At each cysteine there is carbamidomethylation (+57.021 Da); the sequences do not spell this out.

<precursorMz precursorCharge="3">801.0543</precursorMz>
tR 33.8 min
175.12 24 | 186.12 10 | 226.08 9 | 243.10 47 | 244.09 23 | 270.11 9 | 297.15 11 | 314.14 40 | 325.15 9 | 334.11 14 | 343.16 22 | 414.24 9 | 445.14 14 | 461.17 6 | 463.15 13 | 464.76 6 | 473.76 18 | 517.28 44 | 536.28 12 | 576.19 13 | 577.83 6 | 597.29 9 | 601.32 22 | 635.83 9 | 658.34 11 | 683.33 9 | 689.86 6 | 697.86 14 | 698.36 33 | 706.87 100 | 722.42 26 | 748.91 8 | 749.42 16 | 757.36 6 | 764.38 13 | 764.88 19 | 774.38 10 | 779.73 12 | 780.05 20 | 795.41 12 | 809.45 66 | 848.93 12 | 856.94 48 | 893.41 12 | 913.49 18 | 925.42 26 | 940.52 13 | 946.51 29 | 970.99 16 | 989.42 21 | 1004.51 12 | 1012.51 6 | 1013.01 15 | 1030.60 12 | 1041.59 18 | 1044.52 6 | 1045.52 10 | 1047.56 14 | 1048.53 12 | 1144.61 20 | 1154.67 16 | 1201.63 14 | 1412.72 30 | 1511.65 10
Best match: [+42.0106]-AEAM[+15.9949]DLGKDPNGPTHSSTLFVR
Confidence: very strong, 99%
Modifications: acetylation on the N-terminus and oxidation on M4
Molecular formula: C102H161N29O36S
Cleavages seen: 15 of 21
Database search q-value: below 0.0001
From protein: Telomeric repeat-binding factor 2-interacting protein 1 (TERF2IP, Q9NYB0)
Taxon: Homo sapiens
Measured neutral mass: 2400.141 Da
Stretches of unproven order: A1-E2, G7-K8, S17-V21
Assignments:
m/z 175.12: y1
m/z 186.12: internal-GK
m/z 243.10: b2
m/z 314.14: b3
m/z 334.11: internal-AM[+15.9949]D
m/z 414.24: internal-DLGK
m/z 461.17: b4
m/z 463.15: internal-EAM[+15.9949]D
m/z 464.76: y8-H2O^2
m/z 473.76: y8^2
m/z 576.19: b5
m/z 601.32: y11^2
m/z 658.34: y12^2
m/z 697.86: y13-H2O^2
m/z 698.36: y13-NH3^2
m/z 706.87: y13^2
m/z 722.42: y6
m/z 764.38: y14^2
m/z 764.88: y14^2 M+1
m/z 809.45: y7
m/z 856.94: y16^2
m/z 913.49: y17^2
m/z 925.42: b9-CH4SO
m/z 946.51: y8
m/z 970.99: y18^2
m/z 989.42: b9
m/z 1012.51: y19-CH4SO^2
m/z 1044.52: y19^2
m/z 1047.56: y9
m/z 1144.61: y10
m/z 1201.63: y11
m/z 1412.72: y13

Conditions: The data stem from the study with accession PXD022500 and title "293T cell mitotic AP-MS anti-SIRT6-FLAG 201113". The analysed material came from Homo sapiens. The proteins underwent trypsin digestion. MS instrument: Q Exactive HF | fragmentation: HCD.